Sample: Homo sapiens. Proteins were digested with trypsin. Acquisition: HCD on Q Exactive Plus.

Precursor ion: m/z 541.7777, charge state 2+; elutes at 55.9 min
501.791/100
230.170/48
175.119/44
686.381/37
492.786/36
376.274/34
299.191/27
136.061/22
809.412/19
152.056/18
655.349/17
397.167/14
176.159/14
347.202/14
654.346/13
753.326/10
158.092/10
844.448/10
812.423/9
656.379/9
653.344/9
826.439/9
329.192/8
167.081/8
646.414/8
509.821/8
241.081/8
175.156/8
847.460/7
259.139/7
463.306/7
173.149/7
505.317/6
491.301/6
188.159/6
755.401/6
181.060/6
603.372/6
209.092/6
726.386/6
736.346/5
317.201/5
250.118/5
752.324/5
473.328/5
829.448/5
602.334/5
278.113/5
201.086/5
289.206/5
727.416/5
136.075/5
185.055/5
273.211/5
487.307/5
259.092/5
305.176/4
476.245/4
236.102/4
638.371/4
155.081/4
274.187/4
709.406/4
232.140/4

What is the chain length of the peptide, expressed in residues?
7 residues long.

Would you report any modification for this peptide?
Yes. Reportable: a TMT 6/10/11-plex tag on the N-terminus and phosphorylation on S1.

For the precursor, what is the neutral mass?
1081.541 Da, i.e. (m/z − 1.00728) × 2.

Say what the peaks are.
175.119: y1+
347.202: y3+
476.245: y4+
686.381: y6+
397.167: b1+
736.346: b4+
158.092: y1-NH3+
259.139: y2-NH3+
329.192: y3-H2O+
638.371: b4-H3PO4+
709.406: b5-H3PO4+
492.786: parent-H3PO4++
230.170: whole tag

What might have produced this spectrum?
[TMT6plex]-S[Phospho]PLEATR - 99%